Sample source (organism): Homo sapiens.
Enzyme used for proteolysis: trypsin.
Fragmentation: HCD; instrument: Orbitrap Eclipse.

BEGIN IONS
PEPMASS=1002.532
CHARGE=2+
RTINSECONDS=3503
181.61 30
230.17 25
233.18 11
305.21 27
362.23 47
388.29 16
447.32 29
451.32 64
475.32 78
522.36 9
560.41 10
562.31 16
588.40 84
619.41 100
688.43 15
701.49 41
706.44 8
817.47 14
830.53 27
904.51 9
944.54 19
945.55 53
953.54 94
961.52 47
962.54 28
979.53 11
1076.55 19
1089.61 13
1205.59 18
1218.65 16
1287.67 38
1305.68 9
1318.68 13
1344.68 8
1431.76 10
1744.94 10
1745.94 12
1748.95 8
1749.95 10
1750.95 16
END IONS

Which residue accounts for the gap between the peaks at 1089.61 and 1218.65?
It works out to 129.04, which fits glutamate (E) (residue mass 129.04).

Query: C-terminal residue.
Lysine [K].

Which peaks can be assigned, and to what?
- 451.32: y1+
- 522.36: y2+
- 619.41: y3+
- 362.23: b1+
- 475.32: b2+
- 588.40: b3+
- 701.49: b4+
- 830.53: b5+
- 945.55: b6+
- 1089.61: b8+
- 1218.65: b9+
- 688.43: y4-H3PO4+
- 817.47: y5-H3PO4+
- 904.51: y6-H3PO4+
- 961.52: y7-H3PO4+
- 1076.55: y8-H3PO4+
- 1205.59: y9-H3PO4+
- 1318.68: y10-H3PO4+
- 1431.76: y11-H3PO4+
- 1287.67: b10-H3PO4+
- 447.32: a2+
- 560.41: a3+
- 953.54: prec-H3PO4++
- 305.21: tag ion

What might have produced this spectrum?
  (+304.21)-GILLEDGSES(+79.97)PAK(+304.21), confident, 99%

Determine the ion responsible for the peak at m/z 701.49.
Peak m/z 701.49 -> b4+: the first 4 residues (GILL), charge 1+.

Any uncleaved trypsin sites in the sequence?
Missed cleavages: none.

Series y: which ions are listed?
y1, y2 and y3.

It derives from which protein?
Retinoblastoma-like protein 2 (RBL2, Q08999), residues 1103 to 1115.